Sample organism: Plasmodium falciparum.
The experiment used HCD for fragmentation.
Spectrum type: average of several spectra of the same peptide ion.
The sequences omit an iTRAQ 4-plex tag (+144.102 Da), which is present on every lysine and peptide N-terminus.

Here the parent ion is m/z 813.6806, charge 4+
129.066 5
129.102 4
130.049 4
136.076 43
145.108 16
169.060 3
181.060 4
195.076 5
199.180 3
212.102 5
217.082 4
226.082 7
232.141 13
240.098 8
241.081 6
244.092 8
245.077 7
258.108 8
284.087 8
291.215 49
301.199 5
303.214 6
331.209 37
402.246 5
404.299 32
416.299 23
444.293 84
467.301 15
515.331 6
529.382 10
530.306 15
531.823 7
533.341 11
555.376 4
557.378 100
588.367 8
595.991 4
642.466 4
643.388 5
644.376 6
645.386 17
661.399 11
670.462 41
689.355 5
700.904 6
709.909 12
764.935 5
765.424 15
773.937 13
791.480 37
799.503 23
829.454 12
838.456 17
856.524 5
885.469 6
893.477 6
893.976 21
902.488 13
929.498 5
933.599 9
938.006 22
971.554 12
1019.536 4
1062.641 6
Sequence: SVILLEGDENYAQEQENLEKQELK
Confidence: 99%
Modified residues: only the fixed ones
Molecular formula: C133[13C]9H231N34[15N]3O49
Theoretical neutral mass: 3250.6934 Da
Bonds covered: 22 of 23
Protein match: Falcilysin (FLN, Q76NL8)
Position in protein: 580-603
Protein's organism: Plasmodium falciparum
Residues whose order the peaks leave open: E9-N10
Interpreted peaks:
  291.215 y1
  404.299 y2
  533.341 y3
  661.399 y4
  933.599 y5
  467.301 y5++
  1062.641 y6
  531.823 y6++
  588.367 y7++
  645.386 y8++
  709.909 y9++
  773.937 y10++
  838.456 y11++
  902.488 y12++
  938.006 y13++
  1019.536 y14++
  232.141 b1
  331.209 b2
  444.293 b3
  557.378 b4
  670.462 b5
  799.503 b6
  856.524 b7
  971.554 b8
  515.331 y3-H2O
  643.388 y4-H2O
  644.376 y4-NH3
  700.904 y9-H2O++
  764.935 y10-H2O++
  765.424 y10-NH3++
  829.454 y11-H2O++
  893.477 y12-H2O++
  893.976 y12-NH3++
  929.498 y13-NH3++
  303.214 a2
  416.299 a3
  529.382 a4
  642.466 a5
  217.082 internal-DE-CO
  226.082 internal-EN-H2O
  240.098 internal-QE-H2O
  244.092 internal-EN
  245.077 internal-DE
  258.108 internal-QE
  402.246 internal-EK
  530.306 internal-EKQ
  136.076 Y immonium
  145.108 intact tag